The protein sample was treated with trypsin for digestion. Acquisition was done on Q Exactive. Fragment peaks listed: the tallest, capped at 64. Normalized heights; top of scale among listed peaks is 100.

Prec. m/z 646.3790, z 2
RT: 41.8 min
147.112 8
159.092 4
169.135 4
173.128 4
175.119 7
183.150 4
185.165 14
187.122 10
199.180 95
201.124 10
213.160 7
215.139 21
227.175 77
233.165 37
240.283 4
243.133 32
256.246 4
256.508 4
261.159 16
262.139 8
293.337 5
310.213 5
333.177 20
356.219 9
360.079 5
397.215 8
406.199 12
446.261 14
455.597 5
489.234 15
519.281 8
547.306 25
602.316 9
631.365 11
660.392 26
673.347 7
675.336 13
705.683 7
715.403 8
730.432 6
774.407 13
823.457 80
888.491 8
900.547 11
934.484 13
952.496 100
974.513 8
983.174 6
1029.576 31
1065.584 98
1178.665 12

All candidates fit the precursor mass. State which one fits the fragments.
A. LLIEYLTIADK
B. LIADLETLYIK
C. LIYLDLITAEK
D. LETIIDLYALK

Option A: LLIEYLTIADK. Matching the b and y ions to the spectrum gives 11 for A, 4 for B, 4 for C and 3 for D.

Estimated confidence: 0.99
Explained peaks: 147.112 -> y1, 199.180 -> a2, 215.139 -> LT internal, 227.175 -> b2, 243.133 -> IE internal, 262.139 -> y2, 333.177 -> y3, 356.219 -> LIE internal, 406.199 -> IEY internal, 446.261 -> y4, 519.281 -> LIEY internal, 547.306 -> y5, 660.392 -> y6, 823.457 -> y7, 934.484 -> y8-H2O, 952.496 -> y8, 1065.584 -> y9, 1178.665 -> y10